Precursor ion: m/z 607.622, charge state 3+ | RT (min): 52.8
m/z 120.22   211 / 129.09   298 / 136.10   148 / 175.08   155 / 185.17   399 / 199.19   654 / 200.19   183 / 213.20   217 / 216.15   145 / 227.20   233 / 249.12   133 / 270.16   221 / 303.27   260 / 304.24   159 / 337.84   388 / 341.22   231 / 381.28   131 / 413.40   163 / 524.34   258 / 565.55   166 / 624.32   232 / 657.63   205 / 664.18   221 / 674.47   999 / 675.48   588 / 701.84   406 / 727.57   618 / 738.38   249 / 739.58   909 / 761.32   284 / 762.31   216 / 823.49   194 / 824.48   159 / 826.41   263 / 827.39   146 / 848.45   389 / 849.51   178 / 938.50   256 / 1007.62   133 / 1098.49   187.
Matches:
1) SKGFGFVCFSSPEEATK 0.90
PTMs: none
Molecular formula: C82H121N19O26S
Monoisotopic mass: 1819.8451 Da
Cleavages seen: 7 of 16
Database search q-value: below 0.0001
Observed mass: 1819.844 Da
Stretches of unproven order: S1-K2, G3-F6, P12-K17
Assignments:
  120.22 imm. F
  129.09 y1-H2O
  199.19 b2-NH3
  216.15 b2
  337.84 y6²⁺
  381.28 y7²⁺
  624.32 b6
  674.47 y6
  761.32 y7
  826.41 b8
  827.39 b8+i
  848.45 y8
  849.51 y8+i
  1098.49 y10

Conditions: Sample origin: Mus musculus. The study examines the order of chromatin and transcription changes during X chromosome loss of activity, induced by doxycycline-driven Xist expression in female mouse embryonic stem cells. To find HDAC3 interaction partners, anti-FLAG immunoprecipitations from endogenously 3xFLAG-tagged HDAC3 cells were compared with untagged parental cells by label-free mass spectrometry, in five replicates each. Experimental condition: strain: TX1072 female embryonic stem cell line or derived clone; material: embryonic stem cell nuclear extract; extract: anti-FLAG immunoprecipitation, on-bead digest. Proteolysis was carried out with trypsin. Run on Orbitrap Fusion, fragmented with HCD. MS2 resolution: low (0.5 m/z tolerance).